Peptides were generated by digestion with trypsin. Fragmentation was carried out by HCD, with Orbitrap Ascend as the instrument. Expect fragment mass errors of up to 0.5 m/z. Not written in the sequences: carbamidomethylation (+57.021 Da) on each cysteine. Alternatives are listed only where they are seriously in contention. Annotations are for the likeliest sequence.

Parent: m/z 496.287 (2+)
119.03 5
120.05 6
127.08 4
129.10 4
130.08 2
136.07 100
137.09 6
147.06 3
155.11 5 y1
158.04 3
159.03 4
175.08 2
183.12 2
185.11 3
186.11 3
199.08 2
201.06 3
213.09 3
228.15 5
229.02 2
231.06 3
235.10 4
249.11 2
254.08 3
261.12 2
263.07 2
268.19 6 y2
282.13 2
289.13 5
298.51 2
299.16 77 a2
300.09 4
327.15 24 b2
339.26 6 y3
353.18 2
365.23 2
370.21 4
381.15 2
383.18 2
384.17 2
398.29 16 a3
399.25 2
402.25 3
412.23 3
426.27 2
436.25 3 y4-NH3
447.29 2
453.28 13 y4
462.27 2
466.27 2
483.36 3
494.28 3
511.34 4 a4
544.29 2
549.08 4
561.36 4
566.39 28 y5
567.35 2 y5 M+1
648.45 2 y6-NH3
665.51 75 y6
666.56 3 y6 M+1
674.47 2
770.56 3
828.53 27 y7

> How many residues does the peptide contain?
It contains 8 residues.

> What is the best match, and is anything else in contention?
YYVLNALK(+8.01)
Match probability: 99%

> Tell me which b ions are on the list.
b2.

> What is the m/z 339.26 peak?
The peak at m/z 339.26 belongs to y3, i.e. the last 3 residues (ALK), charge 1+.